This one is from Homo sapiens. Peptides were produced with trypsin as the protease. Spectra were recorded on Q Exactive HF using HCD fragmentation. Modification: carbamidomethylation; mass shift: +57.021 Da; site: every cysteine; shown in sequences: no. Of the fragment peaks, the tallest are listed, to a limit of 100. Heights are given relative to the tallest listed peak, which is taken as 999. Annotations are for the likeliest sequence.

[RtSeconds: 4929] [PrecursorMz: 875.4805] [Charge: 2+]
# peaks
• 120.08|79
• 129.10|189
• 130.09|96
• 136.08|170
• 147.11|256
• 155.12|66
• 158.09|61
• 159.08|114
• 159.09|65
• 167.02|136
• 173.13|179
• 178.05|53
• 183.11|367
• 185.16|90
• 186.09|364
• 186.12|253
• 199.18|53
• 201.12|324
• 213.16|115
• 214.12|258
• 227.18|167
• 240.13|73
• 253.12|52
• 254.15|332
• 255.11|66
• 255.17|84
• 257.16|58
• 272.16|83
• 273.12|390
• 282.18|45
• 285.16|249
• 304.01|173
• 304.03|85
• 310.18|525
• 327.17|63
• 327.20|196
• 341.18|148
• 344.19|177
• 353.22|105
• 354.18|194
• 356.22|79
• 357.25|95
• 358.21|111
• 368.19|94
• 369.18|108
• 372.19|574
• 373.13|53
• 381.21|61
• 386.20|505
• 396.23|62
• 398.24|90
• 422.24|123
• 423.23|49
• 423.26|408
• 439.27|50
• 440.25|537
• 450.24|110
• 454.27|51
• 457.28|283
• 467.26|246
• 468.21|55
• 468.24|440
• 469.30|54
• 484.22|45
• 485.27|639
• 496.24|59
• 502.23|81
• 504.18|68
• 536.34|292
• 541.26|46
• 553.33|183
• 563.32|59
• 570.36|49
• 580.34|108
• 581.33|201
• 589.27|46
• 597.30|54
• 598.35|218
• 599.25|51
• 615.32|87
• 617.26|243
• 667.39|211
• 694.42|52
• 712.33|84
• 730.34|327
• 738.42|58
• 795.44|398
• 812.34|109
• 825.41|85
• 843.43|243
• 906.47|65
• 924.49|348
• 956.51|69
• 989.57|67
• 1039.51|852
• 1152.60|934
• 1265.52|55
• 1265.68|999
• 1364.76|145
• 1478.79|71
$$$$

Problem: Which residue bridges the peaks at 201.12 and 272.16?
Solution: The match is alanine (A): gap 71.04, residue mass 71.04.

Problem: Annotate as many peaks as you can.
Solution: {"147.11": "y1 +K", "310.18": "y2 +Y", "423.26": "y3 +L", "536.34": "y4 +L", "667.39": "y5 +M", "738.42": "y6 +A", "795.44": "y7 +G", "924.49": "y8 +E", "1039.51": "y9 +D", "1152.60": "y10 +L", "1265.68": "y11 +L", "1364.76": "y12 +V", "1478.79": "y13 +N", "201.12": "b2 +LS", "272.16": "b3 +A", "386.20": "b4 +N", "485.27": "b5 +V", "598.35": "b6 +L", "129.10": "y1-H2O", "130.09": "y1-NH3", "906.47": "y8-H2O", "183.11": "b2-H2O", "254.15": "b3-H2O", "368.19": "b4-H2O", "369.18": "b4-NH3", "467.26": "b5-H2O", "468.24": "b5-NH3", "580.34": "b6-H2O", "581.33": "b6-NH3", "694.42": "b7-NH3", "173.13": "a2", "358.21": "a4", "457.28": "a5", "570.36": "a6", "158.09": "internal-AN-CO", "159.08": "internal-SA", "185.16": "internal-VL-CO", "186.09": "internal-AN", "186.12": "internal-NV-CO", "199.18": "internal-LL-CO", "213.16": "internal-VL", "214.12": "internal-NV", "227.18": "internal-LL", "255.11": "internal-SAN-H2O", "273.12": "internal-SAN", "285.16": "internal-ANV", "327.20": "internal-NVL", "372.19": "internal-SANV", "373.13": "internal-DEGA", "398.24": "internal-ANVL", "136.08": "Imm-Y"}

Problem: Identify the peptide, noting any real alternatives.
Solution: LSANVLLDEGAMLLYK
Assignment confidence: very high, 99%

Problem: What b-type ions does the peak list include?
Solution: b2, b3, b4, b5 and b6.